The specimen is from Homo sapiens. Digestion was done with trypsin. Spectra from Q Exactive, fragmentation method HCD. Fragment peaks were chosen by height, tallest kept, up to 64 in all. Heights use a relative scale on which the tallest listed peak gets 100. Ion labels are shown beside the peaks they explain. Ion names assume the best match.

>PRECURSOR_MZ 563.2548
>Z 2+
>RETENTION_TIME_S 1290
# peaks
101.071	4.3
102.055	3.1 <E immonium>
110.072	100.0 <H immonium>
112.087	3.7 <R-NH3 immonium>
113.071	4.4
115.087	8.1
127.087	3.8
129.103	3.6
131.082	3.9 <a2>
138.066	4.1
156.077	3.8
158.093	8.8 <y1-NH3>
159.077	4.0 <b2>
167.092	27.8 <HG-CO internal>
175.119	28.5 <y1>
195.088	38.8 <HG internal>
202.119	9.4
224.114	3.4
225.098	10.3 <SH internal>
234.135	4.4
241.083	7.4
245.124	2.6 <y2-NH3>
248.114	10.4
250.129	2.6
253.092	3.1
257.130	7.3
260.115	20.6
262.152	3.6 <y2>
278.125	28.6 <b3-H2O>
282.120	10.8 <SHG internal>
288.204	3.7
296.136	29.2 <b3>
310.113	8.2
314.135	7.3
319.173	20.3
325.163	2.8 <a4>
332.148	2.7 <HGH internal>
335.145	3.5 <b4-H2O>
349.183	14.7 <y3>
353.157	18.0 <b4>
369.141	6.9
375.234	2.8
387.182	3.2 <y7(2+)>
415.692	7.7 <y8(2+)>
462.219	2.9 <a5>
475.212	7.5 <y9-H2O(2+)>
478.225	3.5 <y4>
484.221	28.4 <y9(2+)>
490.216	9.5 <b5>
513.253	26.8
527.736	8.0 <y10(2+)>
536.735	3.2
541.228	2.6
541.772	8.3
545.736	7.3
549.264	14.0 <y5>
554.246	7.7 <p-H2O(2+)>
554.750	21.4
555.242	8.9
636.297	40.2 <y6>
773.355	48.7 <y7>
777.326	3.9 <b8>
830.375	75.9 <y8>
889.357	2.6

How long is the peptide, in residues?
The peptide is 11 residues long.

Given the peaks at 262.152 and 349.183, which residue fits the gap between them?
They sit 87.031 apart, and that matches serine (S) (residue mass 87.032).

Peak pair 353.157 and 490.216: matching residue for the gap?
gap=137.059; residue=histidine (H); residue mass=137.059

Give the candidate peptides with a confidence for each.
- ASHGHSAESSR - firm, 99%

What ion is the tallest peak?
Assignment for m/z 110.072: H immonium, i.e. the immonium ion of histidine.

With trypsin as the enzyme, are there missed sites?
No missed cleavages.